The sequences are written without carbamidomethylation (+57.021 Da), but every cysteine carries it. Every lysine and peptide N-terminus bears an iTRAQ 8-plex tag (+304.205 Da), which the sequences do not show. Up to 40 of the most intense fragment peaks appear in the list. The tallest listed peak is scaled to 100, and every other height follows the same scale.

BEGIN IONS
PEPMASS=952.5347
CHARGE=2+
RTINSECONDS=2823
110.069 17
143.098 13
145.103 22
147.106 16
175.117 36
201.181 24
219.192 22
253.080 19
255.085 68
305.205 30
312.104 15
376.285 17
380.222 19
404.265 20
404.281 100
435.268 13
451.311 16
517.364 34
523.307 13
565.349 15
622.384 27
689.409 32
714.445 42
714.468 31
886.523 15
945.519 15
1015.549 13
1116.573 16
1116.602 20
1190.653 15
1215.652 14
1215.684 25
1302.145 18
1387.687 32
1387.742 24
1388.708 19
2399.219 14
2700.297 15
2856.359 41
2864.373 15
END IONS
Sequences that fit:
1. VLGDVTEGDALEILR - 99%
Mods: only the fixed ones
Chemical formula: C76[13C]7H142N21[15N]O28
Calculated mass: 1903.0569 Da
Mass error: -1.1 ppm
Intensity explained: 35%
Bonds covered: 7 of 14
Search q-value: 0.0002
Precursor neutral mass: 1903.055 Da
Residues whose order the peaks leave open: G3-D4, E7-D9, A10-L14
Peak annotations:
y1 175.117
y6 714.445
y9 1015.549
y10 1116.602
y11 1215.652
y13 1387.687
b1 404.281
b2 517.364
b4 689.409
a1 376.285

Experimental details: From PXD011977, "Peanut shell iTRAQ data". Sample source (organism): Arachis hypogaea. Experimental condition: run type: fraction series; material: shell; extract: high-pH reversed-phase peptide fraction; itraq channels: mixed treatment conditions. The proteins were cleaved with trypsin. The instrument in this experiment was TripleTOF 5600.